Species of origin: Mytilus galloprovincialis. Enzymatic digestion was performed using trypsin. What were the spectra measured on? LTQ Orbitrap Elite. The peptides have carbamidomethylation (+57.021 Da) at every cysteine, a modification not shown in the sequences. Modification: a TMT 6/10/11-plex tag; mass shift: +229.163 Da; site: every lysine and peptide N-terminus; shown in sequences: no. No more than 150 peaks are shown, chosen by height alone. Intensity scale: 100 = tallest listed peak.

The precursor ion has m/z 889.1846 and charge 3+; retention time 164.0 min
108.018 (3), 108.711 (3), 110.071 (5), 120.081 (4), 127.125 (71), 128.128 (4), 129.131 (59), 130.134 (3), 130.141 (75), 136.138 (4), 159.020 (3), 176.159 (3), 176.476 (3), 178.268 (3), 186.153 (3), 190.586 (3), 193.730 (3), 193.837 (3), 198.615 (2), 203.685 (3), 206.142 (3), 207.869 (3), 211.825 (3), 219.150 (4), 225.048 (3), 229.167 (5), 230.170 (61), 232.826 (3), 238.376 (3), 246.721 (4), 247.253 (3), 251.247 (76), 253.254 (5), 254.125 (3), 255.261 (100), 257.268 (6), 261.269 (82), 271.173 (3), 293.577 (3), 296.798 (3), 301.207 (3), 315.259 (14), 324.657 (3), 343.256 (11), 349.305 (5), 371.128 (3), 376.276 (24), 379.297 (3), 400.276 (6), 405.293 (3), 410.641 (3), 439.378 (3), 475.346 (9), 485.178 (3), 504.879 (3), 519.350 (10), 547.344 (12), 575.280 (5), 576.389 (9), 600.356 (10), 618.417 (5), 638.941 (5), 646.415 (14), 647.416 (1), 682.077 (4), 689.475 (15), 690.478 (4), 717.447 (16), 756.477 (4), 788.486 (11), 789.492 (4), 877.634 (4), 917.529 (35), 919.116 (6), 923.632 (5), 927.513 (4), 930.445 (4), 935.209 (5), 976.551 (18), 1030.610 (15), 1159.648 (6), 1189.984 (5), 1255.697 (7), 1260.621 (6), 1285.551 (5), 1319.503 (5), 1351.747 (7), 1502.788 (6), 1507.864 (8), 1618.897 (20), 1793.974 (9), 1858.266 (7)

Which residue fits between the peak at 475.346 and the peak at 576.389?
Observed 101.043, residue mass 101.048, matched to threonine (T).

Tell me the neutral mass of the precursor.
2664.532 Da, found by subtracting 1.00728 from the m/z and multiplying the difference by 3.

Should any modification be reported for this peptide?
No, none.

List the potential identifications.
  LGFVAAEIQSSKGDDITVK (secure)

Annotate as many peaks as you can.
376.276 y1; 475.346 y2; 576.389 y3; 689.475 y4; 976.551 y7; 1507.864 y10; 343.256 b1; 400.276 b2; 547.344 b3; 646.415 b4; 717.447 b5; 788.486 b6; 917.529 b7; 1030.610 b8; 1618.897 y11-NH3; 315.259 a1; 519.350 a3; 618.417 a4; 120.081 Imm-F; 230.170 whole tag; 127.125 tag reporter; 128.128 tag reporter; 129.131 tag reporter; 130.134 tag reporter; 130.141 tag reporter; 647.416 b4 M+1; 690.478 y4 M+1; 789.492 b6 M+1

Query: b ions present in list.
b1, b2, b3, b4, b5, b6, b7 and b8.

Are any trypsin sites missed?
Missed after K12; count 1.

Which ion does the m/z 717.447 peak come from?
The ion b5 gives the peak at m/z 717.447; it corresponds to the first 5 residues (LGFVA), charge 1+.

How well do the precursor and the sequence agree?
The theoretical value, m/z 889.1842, yields a relative error of +0.5 ppm.